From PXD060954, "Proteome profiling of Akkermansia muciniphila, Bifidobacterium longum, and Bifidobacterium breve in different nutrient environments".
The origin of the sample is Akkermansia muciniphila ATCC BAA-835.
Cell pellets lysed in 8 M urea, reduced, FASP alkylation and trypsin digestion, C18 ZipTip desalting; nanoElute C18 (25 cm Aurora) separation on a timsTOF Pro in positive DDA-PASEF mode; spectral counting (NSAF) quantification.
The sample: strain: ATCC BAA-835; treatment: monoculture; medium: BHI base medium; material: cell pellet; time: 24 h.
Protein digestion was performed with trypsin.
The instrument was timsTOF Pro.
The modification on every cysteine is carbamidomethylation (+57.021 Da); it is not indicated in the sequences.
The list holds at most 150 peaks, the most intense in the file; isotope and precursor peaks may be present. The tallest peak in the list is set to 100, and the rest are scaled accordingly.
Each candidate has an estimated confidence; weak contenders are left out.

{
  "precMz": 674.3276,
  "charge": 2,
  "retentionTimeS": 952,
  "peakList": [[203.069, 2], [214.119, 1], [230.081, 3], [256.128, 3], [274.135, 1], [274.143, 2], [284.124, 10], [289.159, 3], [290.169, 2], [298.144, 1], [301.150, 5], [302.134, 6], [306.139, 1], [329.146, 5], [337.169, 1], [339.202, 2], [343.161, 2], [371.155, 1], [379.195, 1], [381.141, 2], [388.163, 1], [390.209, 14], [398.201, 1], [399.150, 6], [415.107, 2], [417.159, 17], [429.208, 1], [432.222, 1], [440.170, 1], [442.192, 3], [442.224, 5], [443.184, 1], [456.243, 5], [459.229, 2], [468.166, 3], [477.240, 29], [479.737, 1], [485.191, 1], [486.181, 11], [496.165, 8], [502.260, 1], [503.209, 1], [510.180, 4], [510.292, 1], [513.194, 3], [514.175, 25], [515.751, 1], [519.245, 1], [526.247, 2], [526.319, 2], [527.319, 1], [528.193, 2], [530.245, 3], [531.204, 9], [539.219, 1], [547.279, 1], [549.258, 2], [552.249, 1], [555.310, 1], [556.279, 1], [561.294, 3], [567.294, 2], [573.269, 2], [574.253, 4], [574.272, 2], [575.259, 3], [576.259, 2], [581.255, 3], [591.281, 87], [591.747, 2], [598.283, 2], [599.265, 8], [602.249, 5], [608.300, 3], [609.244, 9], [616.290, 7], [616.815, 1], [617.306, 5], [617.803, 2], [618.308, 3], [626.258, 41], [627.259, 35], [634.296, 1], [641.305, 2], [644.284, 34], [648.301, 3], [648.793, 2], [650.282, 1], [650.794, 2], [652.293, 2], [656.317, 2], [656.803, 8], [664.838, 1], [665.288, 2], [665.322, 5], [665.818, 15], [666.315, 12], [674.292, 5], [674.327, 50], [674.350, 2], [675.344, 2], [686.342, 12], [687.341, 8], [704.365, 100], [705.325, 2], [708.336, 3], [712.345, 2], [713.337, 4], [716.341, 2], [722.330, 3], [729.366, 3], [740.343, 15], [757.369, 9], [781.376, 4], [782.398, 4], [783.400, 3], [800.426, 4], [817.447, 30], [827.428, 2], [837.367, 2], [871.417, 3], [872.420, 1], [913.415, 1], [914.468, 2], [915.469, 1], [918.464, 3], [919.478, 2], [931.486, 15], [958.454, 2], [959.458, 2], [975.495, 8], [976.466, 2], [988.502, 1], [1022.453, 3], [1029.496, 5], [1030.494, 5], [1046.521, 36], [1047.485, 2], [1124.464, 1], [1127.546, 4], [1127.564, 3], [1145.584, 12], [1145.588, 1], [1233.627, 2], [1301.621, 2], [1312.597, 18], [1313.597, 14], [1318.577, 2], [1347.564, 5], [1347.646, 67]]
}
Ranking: {"N(deam)SVDNLLNSTNR": "90%"}
Modified residues: deamidation on N1 | Elemental formula: C53H90N18O23 | Error: -1.5 ppm | Intensity explained: 64% | Bond coverage: 10 of 11 | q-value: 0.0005 | From protein: Type II and III secretion system protein (Amuc_1098, B2UR39) | Location: 608-619 | Species: Akkermansia muciniphila | Neutral mass: 1346.641 Da | Order not fixed by the main ion series: N11-R12
Interpreted peaks: 203.069 (b2+), 274.143 (a3+), 284.124 (b3-H2O+), 289.159 (y2+), 302.134 (b3+), 329.146 (internal-VDN), 343.161 (internal-DNL), 390.209 (y3+), 399.150 (b4-H2O+), 417.159 (b4+), 456.243 (internal-DNLL), 459.229 (y4-H2O+), 477.240 (y4+), 503.209 (a5+), 513.194 (b5-H2O+), 514.175 (b5-NH3+), 531.204 (b5+), 573.269 (y5-H2O+), 574.253 (y5-NH3+), 575.259 (y5-NH3+ 13C), 591.281 (y5+), 608.300 (y11-NH3++), 616.290 (a6+), 616.815 (y11++), 644.284 (b6+), 665.322 (parent-H2O++), 665.818 (parent-NH3++), 666.315 (parent-NH3++ 13C), 674.327 (parent++), 704.365 (y6+), 740.343 (b7-NH3+), 757.369 (b7+), 800.426 (y7-NH3+), 817.447 (y7+), 871.417 (b8+), 872.420 (b8+ 13C), 914.468 (y8-NH3+), 915.469 (y8-NH3+ 13C), 931.486 (y8+), 958.454 (b9+), 959.458 (b9+ 13C), 1029.496 (y9-NH3+), 1030.494 (y9-NH3+ 13C), 1046.521 (y9+), 1127.564 (y10-H2O+), 1145.584 (y10+), 1347.646 (parent+)